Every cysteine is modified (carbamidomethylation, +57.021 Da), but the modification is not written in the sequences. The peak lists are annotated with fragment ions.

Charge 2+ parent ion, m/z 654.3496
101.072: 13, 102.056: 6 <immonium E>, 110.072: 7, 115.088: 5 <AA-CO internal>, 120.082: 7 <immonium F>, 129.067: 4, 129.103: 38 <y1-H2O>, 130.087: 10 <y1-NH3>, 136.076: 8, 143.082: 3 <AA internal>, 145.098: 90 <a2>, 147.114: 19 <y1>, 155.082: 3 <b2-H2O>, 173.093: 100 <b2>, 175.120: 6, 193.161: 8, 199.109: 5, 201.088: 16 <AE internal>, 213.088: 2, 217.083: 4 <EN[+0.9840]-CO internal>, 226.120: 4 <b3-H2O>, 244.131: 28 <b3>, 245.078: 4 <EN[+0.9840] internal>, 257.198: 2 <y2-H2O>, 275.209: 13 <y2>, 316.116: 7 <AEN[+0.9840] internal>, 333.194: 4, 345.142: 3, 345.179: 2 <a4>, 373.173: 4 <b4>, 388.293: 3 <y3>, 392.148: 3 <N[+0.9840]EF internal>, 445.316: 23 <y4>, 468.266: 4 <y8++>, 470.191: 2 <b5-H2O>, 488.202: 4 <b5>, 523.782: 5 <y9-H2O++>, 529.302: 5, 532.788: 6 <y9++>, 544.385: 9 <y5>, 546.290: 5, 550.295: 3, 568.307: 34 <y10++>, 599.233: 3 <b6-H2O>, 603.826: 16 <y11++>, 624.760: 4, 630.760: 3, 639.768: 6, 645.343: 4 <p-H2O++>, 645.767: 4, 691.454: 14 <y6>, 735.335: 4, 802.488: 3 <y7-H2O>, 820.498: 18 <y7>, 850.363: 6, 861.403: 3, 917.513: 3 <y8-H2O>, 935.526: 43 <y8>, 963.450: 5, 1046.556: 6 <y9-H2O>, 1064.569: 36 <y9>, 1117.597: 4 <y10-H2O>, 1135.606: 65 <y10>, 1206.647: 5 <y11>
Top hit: TAAEN[+0.9840]EFVGLKK (confidence 0.99)
Mods: deamidation on N5
Elemental formula: C58H94N14O20
Calculated monoisotopic mass: 1306.6769 Da
Explained intensity: 86%
Protein match: Keratin, type II cytoskeletal 2 oral (KRT76, Q01546)
Protein positions: 281-292
Species: Homo sapiens
Residues whose order the peaks leave open: none

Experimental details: Biological source: Homo sapiens. Recorded for this sample: material: saliva; clinical group: healthy; fraction: 5. Proteins were cut into peptides with trypsin. The peptide ions were fragmented by HCD.